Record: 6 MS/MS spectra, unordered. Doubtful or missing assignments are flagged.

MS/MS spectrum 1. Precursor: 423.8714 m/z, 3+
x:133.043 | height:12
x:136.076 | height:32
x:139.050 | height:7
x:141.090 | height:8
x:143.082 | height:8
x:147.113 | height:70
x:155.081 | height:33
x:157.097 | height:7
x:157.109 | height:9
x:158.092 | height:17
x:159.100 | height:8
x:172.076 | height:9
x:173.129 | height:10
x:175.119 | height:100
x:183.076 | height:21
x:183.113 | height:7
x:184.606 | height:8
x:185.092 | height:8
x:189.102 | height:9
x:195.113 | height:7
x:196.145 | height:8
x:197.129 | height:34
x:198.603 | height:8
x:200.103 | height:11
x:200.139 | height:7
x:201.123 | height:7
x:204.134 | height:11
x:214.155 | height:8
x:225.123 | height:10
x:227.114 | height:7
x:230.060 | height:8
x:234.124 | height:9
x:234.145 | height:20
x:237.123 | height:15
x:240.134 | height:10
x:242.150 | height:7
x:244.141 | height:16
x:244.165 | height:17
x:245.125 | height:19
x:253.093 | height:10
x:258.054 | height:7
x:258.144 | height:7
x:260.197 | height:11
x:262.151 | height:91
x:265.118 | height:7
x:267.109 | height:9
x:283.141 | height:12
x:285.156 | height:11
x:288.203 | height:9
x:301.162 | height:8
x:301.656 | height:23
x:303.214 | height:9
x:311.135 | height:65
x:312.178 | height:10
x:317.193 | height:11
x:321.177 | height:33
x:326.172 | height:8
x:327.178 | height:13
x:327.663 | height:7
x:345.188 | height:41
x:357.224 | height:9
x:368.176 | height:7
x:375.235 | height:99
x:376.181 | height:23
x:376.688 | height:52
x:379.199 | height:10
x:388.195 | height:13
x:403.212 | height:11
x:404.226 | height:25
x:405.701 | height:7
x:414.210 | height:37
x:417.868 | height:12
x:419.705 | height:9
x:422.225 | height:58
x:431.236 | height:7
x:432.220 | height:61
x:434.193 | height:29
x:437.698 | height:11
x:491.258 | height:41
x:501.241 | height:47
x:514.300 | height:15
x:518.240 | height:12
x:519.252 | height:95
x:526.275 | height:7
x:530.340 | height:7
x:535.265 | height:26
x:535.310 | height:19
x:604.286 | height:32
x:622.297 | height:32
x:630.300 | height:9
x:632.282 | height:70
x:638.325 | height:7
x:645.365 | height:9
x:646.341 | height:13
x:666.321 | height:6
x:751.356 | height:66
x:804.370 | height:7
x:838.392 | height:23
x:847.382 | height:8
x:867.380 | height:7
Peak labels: imm(C(cam)) at 133.043, y1-H2O at 157.109, y1-NH3 at 158.092, int LS-CO at 173.129, y1 at 175.119, int LS-H2O at 183.113, int LS at 201.123, b2-NH3 at 227.114, int S(-h2o)C(cam) at 230.060, b2 at 244.141, y2-NH3 at 245.125, y2 at 262.151, a3 at 317.193, b3-H2O at 327.178, b3 at 345.188, y3-H2O at 357.224, b7++ at 368.176, y3 at 375.235, y6++ at 376.181, a4 at 404.226, b4-H2O at 414.210, precursor-H2O+++ at 417.868, b4 at 432.220, a5 at 491.258, b5-H2O at 501.241, y4-NH3 at 518.240, b5 at 519.252, y4 at 535.265, y5 at 604.286, a6 at 638.325, b6 at 666.321, y6 at 751.356, y7 at 838.392
Interpretation: RSTSSFS(-h2o)C(cam)LSR [85%]
Precursor mass error: -0.6 ppm | Stretches of unproven order: R1-S2

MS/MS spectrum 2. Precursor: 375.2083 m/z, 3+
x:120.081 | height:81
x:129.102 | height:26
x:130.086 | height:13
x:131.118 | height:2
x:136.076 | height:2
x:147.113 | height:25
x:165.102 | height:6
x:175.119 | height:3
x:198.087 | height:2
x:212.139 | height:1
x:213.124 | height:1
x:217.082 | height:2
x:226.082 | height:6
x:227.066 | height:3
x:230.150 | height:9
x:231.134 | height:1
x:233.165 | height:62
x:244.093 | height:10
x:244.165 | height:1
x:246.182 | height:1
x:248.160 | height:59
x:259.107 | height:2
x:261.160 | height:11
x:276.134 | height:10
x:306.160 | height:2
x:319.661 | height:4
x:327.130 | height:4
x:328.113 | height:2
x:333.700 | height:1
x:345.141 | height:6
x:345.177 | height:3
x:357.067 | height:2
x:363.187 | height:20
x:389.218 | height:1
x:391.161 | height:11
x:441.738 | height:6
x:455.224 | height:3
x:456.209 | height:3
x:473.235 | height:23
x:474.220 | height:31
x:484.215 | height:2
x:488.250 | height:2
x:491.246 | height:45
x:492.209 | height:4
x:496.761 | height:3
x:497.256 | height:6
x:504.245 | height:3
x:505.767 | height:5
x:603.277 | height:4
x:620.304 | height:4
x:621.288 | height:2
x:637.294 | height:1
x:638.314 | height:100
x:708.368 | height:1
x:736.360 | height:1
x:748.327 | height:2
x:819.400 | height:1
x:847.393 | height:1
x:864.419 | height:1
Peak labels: y1-H2O at 129.102, y1-NH3 at 130.086, imm(Y) at 136.076, y1 at 147.113, y2 at 246.182, y5++ at 333.700, y7++ at 441.738, y8-H2O++ at 496.761, y8-NH3++ at 497.256, y8++ at 505.767
Interpretation: IQTN(deam)RYTVK [75%]

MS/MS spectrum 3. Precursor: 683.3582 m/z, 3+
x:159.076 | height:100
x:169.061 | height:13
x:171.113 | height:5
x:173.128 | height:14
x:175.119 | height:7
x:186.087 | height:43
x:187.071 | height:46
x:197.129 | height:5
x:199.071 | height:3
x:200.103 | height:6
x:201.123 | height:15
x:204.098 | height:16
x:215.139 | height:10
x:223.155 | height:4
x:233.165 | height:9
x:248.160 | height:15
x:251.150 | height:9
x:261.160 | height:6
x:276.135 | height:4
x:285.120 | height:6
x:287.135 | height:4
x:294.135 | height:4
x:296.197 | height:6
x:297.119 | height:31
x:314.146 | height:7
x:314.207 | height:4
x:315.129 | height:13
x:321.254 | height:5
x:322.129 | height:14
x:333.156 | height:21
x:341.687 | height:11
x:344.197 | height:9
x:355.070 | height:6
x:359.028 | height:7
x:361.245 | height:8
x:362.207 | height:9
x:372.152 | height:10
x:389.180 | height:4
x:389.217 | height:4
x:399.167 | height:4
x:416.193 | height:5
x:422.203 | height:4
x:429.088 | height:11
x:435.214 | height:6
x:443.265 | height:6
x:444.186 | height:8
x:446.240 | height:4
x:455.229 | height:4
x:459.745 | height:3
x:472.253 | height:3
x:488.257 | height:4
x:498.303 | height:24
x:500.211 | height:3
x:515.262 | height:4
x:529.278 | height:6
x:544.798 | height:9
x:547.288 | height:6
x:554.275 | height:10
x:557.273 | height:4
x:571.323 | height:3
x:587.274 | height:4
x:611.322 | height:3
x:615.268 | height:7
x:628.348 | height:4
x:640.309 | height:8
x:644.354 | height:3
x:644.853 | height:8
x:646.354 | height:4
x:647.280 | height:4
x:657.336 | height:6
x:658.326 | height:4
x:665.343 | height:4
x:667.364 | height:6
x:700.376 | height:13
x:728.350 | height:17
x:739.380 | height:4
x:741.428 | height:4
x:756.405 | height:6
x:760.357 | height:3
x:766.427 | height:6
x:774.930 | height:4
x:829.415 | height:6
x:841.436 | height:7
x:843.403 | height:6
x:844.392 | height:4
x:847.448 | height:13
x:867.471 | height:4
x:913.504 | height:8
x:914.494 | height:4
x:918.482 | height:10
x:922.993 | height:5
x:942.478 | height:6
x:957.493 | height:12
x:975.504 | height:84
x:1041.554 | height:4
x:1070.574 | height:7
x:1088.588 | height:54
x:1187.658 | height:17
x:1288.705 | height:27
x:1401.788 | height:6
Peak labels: a2 at 159.076, b2-H2O at 169.061, int IG at 171.113, int TV-CO at 173.128, int QG at 186.087, b2 at 187.071, int LT-H2O at 197.129, int AQ at 200.103, int TV at 201.123, int LT at 215.139, int HL-CO at 223.155, int FL-CO at 233.165, y2 at 248.160, int HL at 251.150, int FL at 261.160, int QF at 276.135, a3 at 287.135, int LTV-H2O at 296.197, b3-H2O at 297.119, int QGQ at 314.146, int LTV at 314.207, b3 at 315.129, int GQF at 333.156, y5-H2O++ at 341.687, int FLT-H2O at 344.197, y3 at 361.245, int FLT at 362.207, b4 at 372.152, int QFL at 389.217, int GQFL at 446.240, y7++ at 459.745, y8++ at 488.257, y4 at 498.303, b5 at 500.211, y9++ at 544.798, int W(ox)HLT at 554.275, y11++ at 644.853, b6 at 647.280, y5 at 700.376, b7 at 760.357, y13++ at 774.930, b8-H2O at 843.403, y6 at 847.448, y15++ at 867.471, y7 at 918.482, y16-NH3++ at 922.993, y8-H2O at 957.493, y8 at 975.504, y9-H2O at 1070.574, y9 at 1088.588, y10 at 1187.658, y11 at 1288.705, y12 at 1401.788
Interpretation: DAQGQFLTVIGAFW(ox)HLTK [90%]
Precursor mass error: +0.0 ppm | Stretches of unproven order: D1-A2, T17-K18

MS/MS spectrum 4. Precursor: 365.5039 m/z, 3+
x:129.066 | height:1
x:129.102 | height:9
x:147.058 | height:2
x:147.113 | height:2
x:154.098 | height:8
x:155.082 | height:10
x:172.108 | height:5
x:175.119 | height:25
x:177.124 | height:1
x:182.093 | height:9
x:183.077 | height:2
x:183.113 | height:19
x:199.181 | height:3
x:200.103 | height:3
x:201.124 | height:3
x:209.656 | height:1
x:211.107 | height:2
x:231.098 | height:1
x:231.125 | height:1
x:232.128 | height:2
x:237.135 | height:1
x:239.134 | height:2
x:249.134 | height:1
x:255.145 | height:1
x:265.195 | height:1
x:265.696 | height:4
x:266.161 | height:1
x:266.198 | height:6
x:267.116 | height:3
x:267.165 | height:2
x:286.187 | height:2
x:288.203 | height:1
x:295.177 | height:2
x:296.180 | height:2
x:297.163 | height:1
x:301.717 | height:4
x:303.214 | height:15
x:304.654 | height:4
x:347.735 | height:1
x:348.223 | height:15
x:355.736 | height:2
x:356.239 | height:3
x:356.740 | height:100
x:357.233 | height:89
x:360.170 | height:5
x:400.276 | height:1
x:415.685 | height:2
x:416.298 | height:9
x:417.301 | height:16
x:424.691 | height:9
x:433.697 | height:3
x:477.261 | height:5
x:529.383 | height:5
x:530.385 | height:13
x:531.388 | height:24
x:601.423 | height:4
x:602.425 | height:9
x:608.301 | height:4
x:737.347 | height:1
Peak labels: y1 at 175.119, a2 at 201.124, b2-H2O at 211.107, y3++ at 239.134, y2-NH3 at 286.187, y2 at 303.214, y4++ at 304.654, y5-H2O++ at 360.170, y6-H2O++ at 424.691, y6++ at 433.697, y3 at 477.261, y4 at 608.301, y5 at 737.347
Interpretation: EVEEMC(pam)KR [90%]
Precursor mass error: +0.2 ppm | Stretches of unproven order: E1-V2

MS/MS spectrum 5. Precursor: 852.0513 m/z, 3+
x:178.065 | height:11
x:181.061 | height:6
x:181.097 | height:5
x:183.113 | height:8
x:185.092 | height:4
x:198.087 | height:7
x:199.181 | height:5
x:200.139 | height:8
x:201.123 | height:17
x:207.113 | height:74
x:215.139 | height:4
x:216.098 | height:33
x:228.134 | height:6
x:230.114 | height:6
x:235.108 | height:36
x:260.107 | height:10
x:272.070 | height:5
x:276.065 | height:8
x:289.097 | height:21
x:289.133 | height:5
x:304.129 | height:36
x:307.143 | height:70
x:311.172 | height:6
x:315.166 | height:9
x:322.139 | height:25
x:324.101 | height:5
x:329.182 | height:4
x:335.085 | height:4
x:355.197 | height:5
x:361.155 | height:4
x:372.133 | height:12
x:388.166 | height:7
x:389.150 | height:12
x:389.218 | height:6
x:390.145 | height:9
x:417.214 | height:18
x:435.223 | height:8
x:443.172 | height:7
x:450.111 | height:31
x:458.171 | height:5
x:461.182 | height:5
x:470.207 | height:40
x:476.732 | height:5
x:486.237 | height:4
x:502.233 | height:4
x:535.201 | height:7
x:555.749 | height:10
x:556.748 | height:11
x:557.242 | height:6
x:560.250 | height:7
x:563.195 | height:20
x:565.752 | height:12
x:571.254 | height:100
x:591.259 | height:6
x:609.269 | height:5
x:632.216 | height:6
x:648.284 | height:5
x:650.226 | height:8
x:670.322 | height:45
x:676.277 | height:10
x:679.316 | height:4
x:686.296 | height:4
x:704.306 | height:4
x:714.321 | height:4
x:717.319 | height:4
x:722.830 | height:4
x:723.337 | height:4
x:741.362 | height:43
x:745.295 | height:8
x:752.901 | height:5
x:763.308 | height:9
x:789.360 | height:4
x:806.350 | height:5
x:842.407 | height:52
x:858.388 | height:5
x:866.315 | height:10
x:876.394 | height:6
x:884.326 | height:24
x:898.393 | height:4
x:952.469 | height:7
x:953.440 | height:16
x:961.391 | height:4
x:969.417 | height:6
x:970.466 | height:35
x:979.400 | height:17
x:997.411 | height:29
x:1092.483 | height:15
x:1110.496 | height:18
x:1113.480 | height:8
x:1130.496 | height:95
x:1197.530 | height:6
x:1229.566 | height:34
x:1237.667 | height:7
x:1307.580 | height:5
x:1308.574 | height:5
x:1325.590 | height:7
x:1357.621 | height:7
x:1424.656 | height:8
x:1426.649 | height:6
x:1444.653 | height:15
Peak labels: int SL-H2O at 183.113, int SQ-H2O at 198.087, int QV-CO at 200.139, int SL at 201.123, a2 at 207.113, int SQ at 216.098, int QV at 228.134, int QT at 230.114, b2 at 235.108, int VC(cam) at 260.107, int C(cam)D at 276.065, int C(cam)Q at 289.097, y2-H2O at 289.133, b3-H2O at 304.129, y2 at 307.143, int LSQ-H2O at 311.172, int SQV at 315.166, b3 at 322.139, int YC(cam) at 324.101, int LSQ at 329.182, int C(pam)C(cam) at 335.085, int C(cam)QT-H2O at 372.133, int QVC(cam) at 388.166, int C(cam)DL at 389.150, int C(cam)QT at 390.145, b4-H2O at 417.214, b4 at 435.223, int C(pam)C(cam)D at 450.111, int C(cam)QTA at 461.182, y3 at 470.207, y8-H2O++ at 476.732, int C(cam)DLL at 502.233, int SLC(pam)C(cam) at 535.201, y9-H2O++ at 556.748, y9-NH3++ at 557.242, int LC(pam)C(cam)D at 563.195, y9++ at 565.752, y4 at 571.254, b5-H2O at 591.259, b5 at 609.269, y5 at 670.322, y11++ at 679.316, y12-NH3++ at 714.321, y12++ at 722.830, y12++ M+1 at 723.337, y6 at 741.362, y7 at 842.407, b7-H2O at 866.315, b7 at 884.326, y8-NH3 at 953.440, a8 at 969.417, y8 at 970.466, b8-H2O at 979.400, b8 at 997.411, b9-H2O at 1092.483, b9 at 1110.496, y9-NH3 at 1113.480, y9 at 1130.496, b10 at 1197.530, y10 at 1229.566, b11-H2O at 1307.580, b11-H2O M+1 at 1308.574, b11 at 1325.590, y11 at 1357.621, b12 at 1424.656, y12-H2O at 1426.649, y12 at 1444.653
Interpretation: SFSLC(pam)C(cam)DLLSQVC(cam)QTAVTYC(cam)K [90%]
Precursor mass error: -2.0 ppm | Stretches of unproven order: S1-F2, C6-D7, C20-K21

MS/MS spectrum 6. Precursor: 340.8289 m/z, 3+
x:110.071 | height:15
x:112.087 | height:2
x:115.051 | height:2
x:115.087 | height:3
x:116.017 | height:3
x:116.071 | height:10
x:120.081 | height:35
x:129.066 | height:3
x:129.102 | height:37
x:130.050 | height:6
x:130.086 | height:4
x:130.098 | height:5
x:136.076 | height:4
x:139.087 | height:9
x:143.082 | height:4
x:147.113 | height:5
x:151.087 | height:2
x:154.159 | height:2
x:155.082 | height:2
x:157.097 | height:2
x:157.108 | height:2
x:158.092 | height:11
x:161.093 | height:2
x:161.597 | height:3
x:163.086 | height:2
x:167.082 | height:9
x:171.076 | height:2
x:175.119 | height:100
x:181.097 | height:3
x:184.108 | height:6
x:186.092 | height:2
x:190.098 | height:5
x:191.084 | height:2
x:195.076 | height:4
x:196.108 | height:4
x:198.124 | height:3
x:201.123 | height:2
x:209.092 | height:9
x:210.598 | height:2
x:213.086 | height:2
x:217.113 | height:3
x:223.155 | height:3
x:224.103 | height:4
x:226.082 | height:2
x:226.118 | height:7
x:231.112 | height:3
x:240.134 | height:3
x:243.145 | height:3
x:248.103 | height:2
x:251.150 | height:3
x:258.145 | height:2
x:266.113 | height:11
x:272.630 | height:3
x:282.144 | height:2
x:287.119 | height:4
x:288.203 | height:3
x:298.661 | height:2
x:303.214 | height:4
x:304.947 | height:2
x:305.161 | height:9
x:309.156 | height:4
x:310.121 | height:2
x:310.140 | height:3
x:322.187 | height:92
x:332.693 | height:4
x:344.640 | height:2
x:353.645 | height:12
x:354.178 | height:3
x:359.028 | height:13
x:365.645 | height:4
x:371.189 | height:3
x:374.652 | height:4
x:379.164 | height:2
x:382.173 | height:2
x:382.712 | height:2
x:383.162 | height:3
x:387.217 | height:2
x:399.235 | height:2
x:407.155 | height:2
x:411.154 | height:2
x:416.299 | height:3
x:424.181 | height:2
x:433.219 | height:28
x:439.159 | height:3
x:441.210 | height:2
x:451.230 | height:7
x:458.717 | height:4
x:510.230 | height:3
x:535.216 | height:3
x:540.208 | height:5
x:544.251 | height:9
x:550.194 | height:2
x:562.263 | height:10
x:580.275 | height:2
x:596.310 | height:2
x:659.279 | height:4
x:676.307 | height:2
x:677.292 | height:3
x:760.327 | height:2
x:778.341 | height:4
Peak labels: imm(R-NH3) at 112.087, imm(F) at 120.081, b3-H2O++ at 155.082, y1-H2O at 157.108, y1-NH3 at 158.092, y2++ at 161.597, y1 at 175.119, a2 at 198.124, b2-NH3 at 209.092, y3-H2O++ at 217.113, b2 at 226.118, y2-NH3 at 305.161, b3-H2O at 309.156, b3-NH3 at 310.140, y2 at 322.187, b4-NH3 at 424.181, y3-H2O at 433.219, b4 at 441.210, y3 at 451.230, y4-H2O at 562.263, y4 at 580.275, y5-H2O at 676.307, y5-NH3 at 677.292, y6-NH3 at 778.341
Interpretation: N(-nh3)KTNEEFR [70%]

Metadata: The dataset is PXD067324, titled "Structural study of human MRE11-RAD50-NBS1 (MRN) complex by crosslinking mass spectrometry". The specimen is from Homo sapiens. Peptides were produced with trypsin as the protease. Instrument of acquisition: Orbitrap Exploris 480. Processing: isotope clusters collapsed and converted to charge 1; other peaks left as measured.